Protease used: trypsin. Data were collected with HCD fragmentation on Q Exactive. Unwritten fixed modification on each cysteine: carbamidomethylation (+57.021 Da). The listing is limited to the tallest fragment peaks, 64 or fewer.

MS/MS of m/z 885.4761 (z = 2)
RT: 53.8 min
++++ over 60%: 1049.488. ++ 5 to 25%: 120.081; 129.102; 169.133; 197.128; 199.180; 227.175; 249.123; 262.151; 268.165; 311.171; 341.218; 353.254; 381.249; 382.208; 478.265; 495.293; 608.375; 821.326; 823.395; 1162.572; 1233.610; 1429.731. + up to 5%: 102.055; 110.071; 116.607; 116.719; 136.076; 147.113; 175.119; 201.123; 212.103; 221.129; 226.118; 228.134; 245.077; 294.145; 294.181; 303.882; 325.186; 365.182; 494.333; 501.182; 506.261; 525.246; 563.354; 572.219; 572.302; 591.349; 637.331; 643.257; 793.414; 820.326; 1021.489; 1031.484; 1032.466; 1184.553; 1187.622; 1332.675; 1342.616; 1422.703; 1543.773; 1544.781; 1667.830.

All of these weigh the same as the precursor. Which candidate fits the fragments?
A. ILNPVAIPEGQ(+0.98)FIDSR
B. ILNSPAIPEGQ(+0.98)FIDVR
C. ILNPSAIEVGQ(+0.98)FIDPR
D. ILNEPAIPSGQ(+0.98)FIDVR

ILNPVAIPEGQ(+0.98)FIDSR, option A. The b and y ions that match come to 14 for A, 5 for B, 6 for C and 5 for D.

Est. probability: 95%
Peak labels: 102.055 [imm. E], 120.081 [imm. F], 169.133 [internal PV-CO], 175.119 [y1], 197.128 [internal PV], 199.180 [a2], 212.103 [internal NP], 227.175 [b2], 228.134 [internal LN], 262.151 [y2], 268.165 [internal PVA], 311.171 [internal NPV], 325.186 [internal LNP], 341.218 [b3], 381.249 [internal PVAI], 382.208 [internal NPVA], 525.246 [y9++], 591.349 [b6-NH3], 608.375 [b6], 637.331 [y5], 823.395 [y7], 1031.484 [y9-H2O], 1032.466 [y9-NH3], 1049.488 [y9], 1162.572 [y10], 1233.610 [y11], 1332.675 [y12], 1429.731 [y13], 1543.773 [y14], 1544.781 [y14 isotope]